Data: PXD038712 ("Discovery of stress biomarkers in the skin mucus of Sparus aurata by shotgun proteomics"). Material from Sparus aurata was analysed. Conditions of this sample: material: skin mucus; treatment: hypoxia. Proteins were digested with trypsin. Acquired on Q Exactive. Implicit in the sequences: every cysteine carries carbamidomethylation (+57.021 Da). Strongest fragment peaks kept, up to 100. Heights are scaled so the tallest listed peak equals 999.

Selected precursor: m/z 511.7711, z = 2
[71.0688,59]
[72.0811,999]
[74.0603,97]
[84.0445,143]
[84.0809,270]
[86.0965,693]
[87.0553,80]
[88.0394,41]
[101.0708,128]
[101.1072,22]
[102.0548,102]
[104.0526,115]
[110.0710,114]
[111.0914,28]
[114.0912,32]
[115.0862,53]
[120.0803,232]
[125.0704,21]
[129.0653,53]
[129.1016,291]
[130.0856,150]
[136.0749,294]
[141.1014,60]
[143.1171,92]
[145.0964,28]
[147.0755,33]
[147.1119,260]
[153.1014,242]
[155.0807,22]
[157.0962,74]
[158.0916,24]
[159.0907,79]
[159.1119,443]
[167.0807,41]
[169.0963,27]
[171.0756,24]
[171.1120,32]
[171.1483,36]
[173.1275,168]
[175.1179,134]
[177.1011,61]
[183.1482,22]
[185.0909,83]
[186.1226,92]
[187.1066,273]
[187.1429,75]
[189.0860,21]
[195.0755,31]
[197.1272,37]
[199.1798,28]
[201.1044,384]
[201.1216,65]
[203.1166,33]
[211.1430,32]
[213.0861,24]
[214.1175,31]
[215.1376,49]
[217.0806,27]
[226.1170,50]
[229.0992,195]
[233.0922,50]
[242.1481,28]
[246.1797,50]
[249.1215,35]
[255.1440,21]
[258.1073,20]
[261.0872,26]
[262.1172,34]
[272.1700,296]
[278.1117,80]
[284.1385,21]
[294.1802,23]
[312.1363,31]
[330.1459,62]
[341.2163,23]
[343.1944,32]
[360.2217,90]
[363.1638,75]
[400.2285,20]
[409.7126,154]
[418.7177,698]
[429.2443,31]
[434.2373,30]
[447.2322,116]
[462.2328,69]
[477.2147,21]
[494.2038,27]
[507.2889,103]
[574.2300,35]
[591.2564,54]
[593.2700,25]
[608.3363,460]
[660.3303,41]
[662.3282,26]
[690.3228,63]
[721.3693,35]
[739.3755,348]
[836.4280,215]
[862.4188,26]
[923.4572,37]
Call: VSPMTFNVK
Chance of being right: 0.99
Mods: none
Molecular formula: C46H75N11O13S
Monoisotopic mass: 1021.5267 Da
Precursor mass error: +1.0 ppm
Intensity explained: 62%
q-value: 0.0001
Protein match: Caveolae associated protein 2a (CAVIN2, A0A671W2Q9)
Position in protein: 338-346
Protein's organism: Sparus aurata
Measured neutral mass: 1021.528 Da
Order taken from the database: none
Matched peaks:
| m/z | ion |
|---|---|
| 147.1119 | y1 |
| 246.1797 | y2 |
| 360.2217 | y3 |
| 507.2889 | y4 |
| 608.3363 | y5 |
| 739.3755 | y6 |
| 836.4280 | y7 |
| 418.7177 | y7++ |
| 923.4572 | y8 |
| 462.2328 | y8++ |
| 187.1066 | b2 |
| 129.1016 | y1-H2O |
| 130.0856 | y1-NH3 |
| 343.1944 | y3-NH3 |
| 721.3693 | y6-H2O |
| 409.7126 | y7-H2O++ |
| 169.0963 | b2-H2O |
| 159.1119 | a2 |
| 157.0962 | int SP-CO |
| 167.0807 | int SP-H2O |
| 185.0909 | int SP |
| 186.1226 | int NV-CO |
| 201.1044 | int PM-CO |
| 214.1175 | int NV |
| 229.0992 | int PM |
| 233.0922 | int MT |
| 249.1215 | int TF |
| 262.1172 | int FN |
| 312.1363 | int PMT-H2O |
| 330.1459 | int PMT |
| 363.1638 | int TFN |
| 477.2147 | int PMTF |
| 494.2038 | int MTFN |
| 591.2564 | int PMTFN |
| 690.3228 | int PMTFNV |
| 72.0811 | imm V |
| 74.0603 | imm T |
| 84.0809 | imm K-NH3 |
| 87.0553 | imm N |
| 101.1072 | imm K |
| 104.0526 | imm M |
| 120.0803 | imm F |